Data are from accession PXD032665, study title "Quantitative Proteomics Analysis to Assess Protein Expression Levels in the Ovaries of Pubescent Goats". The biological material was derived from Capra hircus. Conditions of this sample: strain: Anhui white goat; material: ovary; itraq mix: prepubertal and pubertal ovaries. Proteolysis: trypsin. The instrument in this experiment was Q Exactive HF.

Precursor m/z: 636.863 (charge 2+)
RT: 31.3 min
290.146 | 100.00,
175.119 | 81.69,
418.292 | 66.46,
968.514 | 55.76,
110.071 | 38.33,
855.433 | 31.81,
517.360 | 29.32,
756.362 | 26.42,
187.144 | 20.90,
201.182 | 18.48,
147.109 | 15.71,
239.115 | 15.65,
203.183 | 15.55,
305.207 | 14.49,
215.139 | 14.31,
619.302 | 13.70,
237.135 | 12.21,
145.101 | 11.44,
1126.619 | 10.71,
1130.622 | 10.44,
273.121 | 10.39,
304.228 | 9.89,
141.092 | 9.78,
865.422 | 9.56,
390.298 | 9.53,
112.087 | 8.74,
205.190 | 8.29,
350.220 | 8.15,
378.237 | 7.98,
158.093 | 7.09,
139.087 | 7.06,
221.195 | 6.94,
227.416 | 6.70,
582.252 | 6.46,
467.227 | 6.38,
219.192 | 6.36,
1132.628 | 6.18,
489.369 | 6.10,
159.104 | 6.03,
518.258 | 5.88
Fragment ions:
| m/z | ion |
|---|---|
| 175.12 | y1 |
| 290.15 | y2 |
| 518.26 | y4 |
| 619.30 | y5 |
| 756.36 | y6 |
| 855.43 | y7 |
| 418.29 | b1 |
| 517.36 | b2 |
| 378.24 | b4^2+ |
| 158.09 | y1-NH3 |
| 273.12 | y2-NH3 |
| 390.30 | a1 |
| 489.37 | a2 |
| 187.14 | int(TL-CO) |
| 215.14 | int(TL) |
| 237.14 | int(VH) |
| 239.12 | int(HT) |
| 467.23 | int(HTLD) |
| 110.07 | Imm-H |
| 112.09 | Imm-R-NH3 |
Possible peptides:
- [iTRAQ8plex]-LVHTLDDR (prob. 0.99)
Monoisotopic mass: 1271.7141 Da
Bond coverage: 6 of 7
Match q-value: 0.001
Observed mass: 1271.711 Da